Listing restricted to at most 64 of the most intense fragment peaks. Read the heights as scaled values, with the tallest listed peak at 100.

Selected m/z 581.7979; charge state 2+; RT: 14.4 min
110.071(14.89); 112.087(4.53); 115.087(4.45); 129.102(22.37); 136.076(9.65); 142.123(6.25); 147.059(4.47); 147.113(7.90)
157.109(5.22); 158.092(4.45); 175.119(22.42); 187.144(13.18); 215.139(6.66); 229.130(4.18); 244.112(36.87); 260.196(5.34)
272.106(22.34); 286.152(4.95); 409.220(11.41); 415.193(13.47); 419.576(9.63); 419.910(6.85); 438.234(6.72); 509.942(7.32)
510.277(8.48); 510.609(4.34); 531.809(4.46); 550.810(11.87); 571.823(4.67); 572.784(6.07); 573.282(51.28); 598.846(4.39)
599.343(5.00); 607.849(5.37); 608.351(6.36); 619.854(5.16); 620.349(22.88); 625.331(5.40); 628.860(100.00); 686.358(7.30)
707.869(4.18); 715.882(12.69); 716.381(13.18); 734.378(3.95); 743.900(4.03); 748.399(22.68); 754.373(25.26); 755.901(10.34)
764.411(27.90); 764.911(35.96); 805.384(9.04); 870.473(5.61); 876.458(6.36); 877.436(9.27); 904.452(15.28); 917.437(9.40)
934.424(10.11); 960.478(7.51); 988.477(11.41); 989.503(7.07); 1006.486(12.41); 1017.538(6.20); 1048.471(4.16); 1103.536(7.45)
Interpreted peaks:
y1 +R 175.12
y3 +YA 409.22
y6 +PLE 748.40
y7 +E 877.44
y8 +E 1006.49
b2 +RE 286.15
b3 +E 415.19
b5 +PL 625.33
b6 +E 754.37
b7 +Y 917.44
b8 +A 988.48
y1-H2O 157.11
y1-NH3 158.09
y2-NH3 229.13
a8 960.48
precursor-NH3++ 573.28
Imm-R-NH3 112.09
Imm-Y 136.08
ID: REEPLEYAR - 99%
Modifications: none; Theoretical neutral mass: 1161.5778 Da; Mass error: +2.9 ppm; Bonds covered: 7 of 8; Protein match: Prephenate dehydrogenase (Amuc_0337, B2UMX0); Species: Akkermansia muciniphila; Measured neutral mass: 1161.581 Da

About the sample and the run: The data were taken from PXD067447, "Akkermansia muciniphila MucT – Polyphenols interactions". The specimen is from Akkermansia muciniphila ATCC BAA-835. Sample conditions: strain: MucT (ATCC BAA-835); material: cells; medium: basal medium; treatment: vehicle control; time: 12 h. Proteins were cut into peptides with trypsin. The instrument in this experiment was Orbitrap Exploris 480; ions were fragmented by HCD.